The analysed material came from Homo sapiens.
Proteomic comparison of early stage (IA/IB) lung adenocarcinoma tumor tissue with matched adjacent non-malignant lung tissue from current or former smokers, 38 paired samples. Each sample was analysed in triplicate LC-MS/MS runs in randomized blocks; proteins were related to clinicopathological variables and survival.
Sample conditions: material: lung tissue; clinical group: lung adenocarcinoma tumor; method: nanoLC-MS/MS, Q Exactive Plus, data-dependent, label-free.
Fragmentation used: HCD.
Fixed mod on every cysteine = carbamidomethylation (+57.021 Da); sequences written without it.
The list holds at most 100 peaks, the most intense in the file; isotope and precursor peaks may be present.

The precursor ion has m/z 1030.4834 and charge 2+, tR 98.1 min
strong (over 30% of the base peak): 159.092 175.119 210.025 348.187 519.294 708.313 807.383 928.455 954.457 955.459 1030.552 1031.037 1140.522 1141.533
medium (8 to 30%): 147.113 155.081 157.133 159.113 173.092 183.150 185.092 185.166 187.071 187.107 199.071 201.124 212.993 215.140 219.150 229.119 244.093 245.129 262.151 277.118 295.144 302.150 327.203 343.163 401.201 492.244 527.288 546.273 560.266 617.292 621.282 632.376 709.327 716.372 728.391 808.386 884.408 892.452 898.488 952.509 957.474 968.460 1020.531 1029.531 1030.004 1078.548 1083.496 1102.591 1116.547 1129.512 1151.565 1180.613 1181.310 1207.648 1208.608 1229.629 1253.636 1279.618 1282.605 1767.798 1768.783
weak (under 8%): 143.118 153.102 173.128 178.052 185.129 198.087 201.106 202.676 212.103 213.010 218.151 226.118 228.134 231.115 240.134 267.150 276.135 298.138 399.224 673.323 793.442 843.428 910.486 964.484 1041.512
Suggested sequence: [Carbamyl]-PGFFSPMLGEFVSETESR (fairly confident, 90%)
Chemical formula: C92H134N22O30S | Explained intensity: 28% | Protein: Fibrinogen alpha chain (FGA, P02671) | Organism: Homo sapiens
Annotation: 175.119 y1 +R | 262.151 y2 +S | 492.244 y4 +TE | 621.282 y5 +E | 708.313 y6 +S | 807.383 y7 +V | 954.457 y8 +F | 1083.496 y9 +E | 1140.522 y10 +G | 198.087 b2 +[Carbamyl]-PG | 808.386 y7 M+1 | 955.459 y8 M+1 | 1141.533 y10 M+1